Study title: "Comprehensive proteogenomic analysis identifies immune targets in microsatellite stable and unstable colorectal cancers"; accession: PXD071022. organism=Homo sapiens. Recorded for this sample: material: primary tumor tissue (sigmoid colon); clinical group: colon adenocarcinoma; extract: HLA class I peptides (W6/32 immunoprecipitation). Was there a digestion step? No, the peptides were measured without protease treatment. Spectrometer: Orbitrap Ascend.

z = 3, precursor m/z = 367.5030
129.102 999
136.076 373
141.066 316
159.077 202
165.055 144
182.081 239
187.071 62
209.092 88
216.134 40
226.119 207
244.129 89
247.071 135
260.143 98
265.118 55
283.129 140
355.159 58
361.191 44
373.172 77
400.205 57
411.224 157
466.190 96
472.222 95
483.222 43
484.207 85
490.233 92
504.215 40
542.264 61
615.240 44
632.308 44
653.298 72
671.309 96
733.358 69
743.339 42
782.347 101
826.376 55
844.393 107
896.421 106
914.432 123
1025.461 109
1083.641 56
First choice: GEDKEMKTY, high
PTMs: none; Molecular formula: C46H73N11O18S; Precursor error: +1.4 ppm; Explained intensity: 42%; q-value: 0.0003; From protein: Mitotic interactor and substrate of PLK1 (MISP, Q8IVT2); Location: 116-124; Organism: Homo sapiens
Fragment annotation: 136.076 [imm(Y)] | 159.077 [a2] | 182.081 [y1] | 187.071 [b2] | 265.118 [y2-H2O] | 283.129 [y2] | 355.159 [int(EDK-H2O)] | 361.191 [int(MKT)] | 373.172 [int(EDK)] | 400.205 [y6++] | 411.224 [y3] | 490.233 [int(EMKT)] | 504.215 [int(DKEM)] | 542.264 [y4] | 653.298 [y5-H2O] | 671.309 [y5] | 896.421 [y7-H2O] | 914.432 [y7] | 1025.461 [y8-H2O]